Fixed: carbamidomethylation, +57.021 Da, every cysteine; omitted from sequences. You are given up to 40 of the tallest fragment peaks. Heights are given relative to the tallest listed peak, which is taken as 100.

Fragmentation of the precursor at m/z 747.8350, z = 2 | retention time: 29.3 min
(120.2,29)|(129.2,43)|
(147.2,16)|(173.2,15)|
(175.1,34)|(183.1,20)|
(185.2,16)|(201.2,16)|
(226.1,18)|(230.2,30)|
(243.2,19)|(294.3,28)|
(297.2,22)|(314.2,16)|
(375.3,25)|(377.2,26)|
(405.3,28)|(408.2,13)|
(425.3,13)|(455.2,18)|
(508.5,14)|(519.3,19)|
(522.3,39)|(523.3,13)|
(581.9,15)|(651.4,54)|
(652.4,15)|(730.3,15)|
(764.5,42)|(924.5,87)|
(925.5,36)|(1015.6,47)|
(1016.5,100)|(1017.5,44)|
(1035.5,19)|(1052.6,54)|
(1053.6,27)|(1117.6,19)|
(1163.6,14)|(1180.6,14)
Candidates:
- EANQQCIEFAER [99%]
Modified residues: only the fixed ones
Molecular formula: C61H95N19O23S
Theoretical neutral mass: 1493.6569 Da
Error: -1.0 ppm
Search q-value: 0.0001
Measured neutral mass: 1493.655 Da
Order not fixed by the main ion series: E1-A2, A10-E11
Annotation: 120.2 -> imm. F, 173.2 -> a2, 175.1 -> y1, 183.1 -> b2-H2O, 201.2 -> b2, 297.2 -> b3-H2O, 375.3 -> y3, 425.3 -> b4-H2O, 522.3 -> y4, 523.3 -> y4 isotope, 581.9 -> y9-H2O^2+, 651.4 -> y5, 652.4 -> y5 isotope, 764.5 -> y6, 924.5 -> y7, 925.5 -> y7 isotope, 1035.5 -> y8-NH3, 1052.6 -> y8, 1053.6 -> y8 isotope, 1163.6 -> y9-NH3 or a10, 1180.6 -> y9

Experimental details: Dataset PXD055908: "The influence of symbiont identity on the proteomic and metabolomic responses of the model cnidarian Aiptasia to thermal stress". The sample is from Exaiptasia diaphana. The sample: material: host tissue fraction (symbionts removed). Protease: trypsin. How were the spectra acquired? On Orbitrap Fusion Lumos, using HCD. MS2 resolution: low (0.5 m/z tolerance).